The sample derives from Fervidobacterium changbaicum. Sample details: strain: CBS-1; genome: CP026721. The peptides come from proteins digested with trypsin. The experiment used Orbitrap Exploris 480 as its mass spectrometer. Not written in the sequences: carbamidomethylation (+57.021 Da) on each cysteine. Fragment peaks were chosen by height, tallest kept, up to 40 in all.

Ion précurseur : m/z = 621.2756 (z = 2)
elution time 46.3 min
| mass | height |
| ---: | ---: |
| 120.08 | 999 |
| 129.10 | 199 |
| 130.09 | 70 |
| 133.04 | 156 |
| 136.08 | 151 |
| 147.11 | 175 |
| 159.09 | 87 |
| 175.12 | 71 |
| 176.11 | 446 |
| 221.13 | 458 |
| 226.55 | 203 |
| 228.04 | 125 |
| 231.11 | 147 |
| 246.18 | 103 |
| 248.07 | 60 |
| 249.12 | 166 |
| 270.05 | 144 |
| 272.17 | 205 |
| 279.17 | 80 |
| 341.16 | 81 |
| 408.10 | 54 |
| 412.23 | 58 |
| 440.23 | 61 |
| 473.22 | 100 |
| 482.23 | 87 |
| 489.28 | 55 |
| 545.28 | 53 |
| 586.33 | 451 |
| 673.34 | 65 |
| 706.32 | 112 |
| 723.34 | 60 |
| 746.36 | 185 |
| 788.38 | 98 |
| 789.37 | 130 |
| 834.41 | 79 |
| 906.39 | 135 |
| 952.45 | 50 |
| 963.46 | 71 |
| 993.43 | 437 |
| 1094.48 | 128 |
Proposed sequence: FTSCCPGWVK 0.99
Chemical formula: C55H80N14O15S2; Precursor mass error: -0.2 ppm; Intensity explained: 64%; Backbone bonds with an ion: 8 of 9; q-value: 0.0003
Fragment ions: y(1) = 147.11; y(2) = 246.18; y(4) = 489.28; y(5) = 586.33; y(6) = 746.36; y(7) = 906.39; y(8) = 993.43; y(9) = 1094.48; b(2) = 249.12; y(1)-H2O = 129.10; y(1)-NH3 = 130.09; b(2)-H2O = 231.11; a(2) = 221.13; int. SC = 248.07; int. PGW = 341.16; int. SCC = 408.10; int. PGWV = 440.23; imm(F) = 120.08; imm(C(cam)) = 133.04; imm(W) = 159.09